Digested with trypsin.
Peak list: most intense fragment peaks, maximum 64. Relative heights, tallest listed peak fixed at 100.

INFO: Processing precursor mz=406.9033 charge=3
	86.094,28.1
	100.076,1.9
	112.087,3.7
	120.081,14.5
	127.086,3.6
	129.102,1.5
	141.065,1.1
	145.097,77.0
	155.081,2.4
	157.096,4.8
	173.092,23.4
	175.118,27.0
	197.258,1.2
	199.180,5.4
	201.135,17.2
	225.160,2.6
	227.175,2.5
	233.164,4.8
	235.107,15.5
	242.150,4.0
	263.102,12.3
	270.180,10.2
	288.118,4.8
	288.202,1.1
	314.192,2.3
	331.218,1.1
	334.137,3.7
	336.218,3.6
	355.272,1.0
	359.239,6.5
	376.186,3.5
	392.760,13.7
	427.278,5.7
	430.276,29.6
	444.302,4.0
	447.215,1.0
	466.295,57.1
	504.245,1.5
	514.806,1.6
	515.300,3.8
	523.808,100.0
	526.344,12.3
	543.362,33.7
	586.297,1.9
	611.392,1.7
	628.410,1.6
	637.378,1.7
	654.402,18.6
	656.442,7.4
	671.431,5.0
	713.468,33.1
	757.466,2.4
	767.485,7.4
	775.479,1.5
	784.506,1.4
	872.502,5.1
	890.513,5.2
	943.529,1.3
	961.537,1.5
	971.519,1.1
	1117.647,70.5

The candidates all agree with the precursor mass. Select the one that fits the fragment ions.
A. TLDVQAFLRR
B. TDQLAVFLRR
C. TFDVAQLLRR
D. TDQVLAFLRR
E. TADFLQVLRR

E, that is, TADFLQVLRR. Ion types: b and y; matched: 4 for A, 4 for B, 4 for C, 5 for D and 12 for E.

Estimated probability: 99%
Fragment annotation:
86.09  L/I immonium
112.09  R-NH3 immonium
120.08  F immonium
145.10  a2+
155.08  b2-H2O+
173.09  b2+
175.12  y1+
235.11  internal-DF-CO
242.15  internal-LQ
263.10  internal-DF
288.12  b3+
314.19  y2-NH3+
331.22  y2+
334.14  internal-ADF
336.22  y5++
376.19  internal-DFL
392.76  y6++
427.28  y3-NH3+
444.30  y3+
466.30  y7++
504.25  internal-DFLQ
514.81  y8-H2O++
515.30  y8-NH3++
523.81  y8++
526.34  y4-NH3+
654.40  y5-NH3+
671.43  y5+
767.49  y6-NH3+
784.51  y6+
1117.65  y9+
Looks chimeric with: VGLLAALR (2+, m/z 406.77): b2+ 157.10, b3+ 270.18, y2+ 288.20, y3+ 359.24, y4+ 430.28, y5+ 543.36, y6+ 656.44, y7+ 713.47